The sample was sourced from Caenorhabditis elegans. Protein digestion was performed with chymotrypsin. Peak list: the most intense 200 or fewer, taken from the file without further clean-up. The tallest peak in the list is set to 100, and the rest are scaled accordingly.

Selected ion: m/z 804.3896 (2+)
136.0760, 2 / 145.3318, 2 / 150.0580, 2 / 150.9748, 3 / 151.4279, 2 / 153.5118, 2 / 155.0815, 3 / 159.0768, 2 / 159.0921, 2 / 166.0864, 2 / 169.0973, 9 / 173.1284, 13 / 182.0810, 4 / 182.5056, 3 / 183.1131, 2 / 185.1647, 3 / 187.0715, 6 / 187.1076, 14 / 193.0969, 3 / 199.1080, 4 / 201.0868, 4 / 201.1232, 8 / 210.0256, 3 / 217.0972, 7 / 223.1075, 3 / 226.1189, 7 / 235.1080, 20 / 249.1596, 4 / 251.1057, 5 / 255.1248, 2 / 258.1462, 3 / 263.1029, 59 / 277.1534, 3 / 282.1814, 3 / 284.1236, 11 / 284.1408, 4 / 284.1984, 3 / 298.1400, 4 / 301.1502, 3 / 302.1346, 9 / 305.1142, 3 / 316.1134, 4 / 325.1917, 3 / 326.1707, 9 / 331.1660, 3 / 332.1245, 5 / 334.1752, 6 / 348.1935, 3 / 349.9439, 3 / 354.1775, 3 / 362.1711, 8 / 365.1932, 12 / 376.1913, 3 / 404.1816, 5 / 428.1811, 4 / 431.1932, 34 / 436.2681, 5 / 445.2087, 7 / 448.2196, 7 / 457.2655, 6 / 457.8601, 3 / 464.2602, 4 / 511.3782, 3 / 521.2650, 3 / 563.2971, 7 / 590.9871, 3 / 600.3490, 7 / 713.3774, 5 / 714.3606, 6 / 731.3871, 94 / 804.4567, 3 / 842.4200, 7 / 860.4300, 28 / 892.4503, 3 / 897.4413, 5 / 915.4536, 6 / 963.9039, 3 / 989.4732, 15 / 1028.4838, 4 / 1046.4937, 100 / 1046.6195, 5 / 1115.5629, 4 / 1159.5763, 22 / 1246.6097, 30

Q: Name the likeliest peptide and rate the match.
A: FDVSIGEEPAGRVTM (confidence 0.99)

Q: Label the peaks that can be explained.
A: y(1) (150.0580), internal GE-CO (159.0768), internal PA (169.0973), internal SI-CO (173.1284), internal SI-H2O (183.1131), internal GE (187.0715), internal VS (187.1076), internal SI (201.1232), internal PAG (226.1189), a(2) (235.1080), y(2) (251.1057), internal SIG (258.1462), b(2) (263.1029), internal DVS-H2O (284.1236), internal EPA (298.1400), internal DVS (302.1346), internal GEE (316.1134), a(3) (334.1752), b(3) (362.1711), b(4)-H2O (431.1932), y(5) (563.2971), y(7)-H2O (713.3774), y(7)-NH3 (714.3606), y(7) (731.3871), y(8)-H2O (842.4200), y(8) (860.4300), y(9) (989.4732), y(10)-H2O (1028.4838), y(10) (1046.4937), y(11) (1159.5763), y(12) (1246.6097)

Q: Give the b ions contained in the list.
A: b2 and b3.

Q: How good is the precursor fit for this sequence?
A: The error is -0.9 ppm, given a calculated m/z of 804.3903.

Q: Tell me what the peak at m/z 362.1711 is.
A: m/z 362.1711 is labelled b(3), which refers to the first 3 residues (FDV), charge 1+.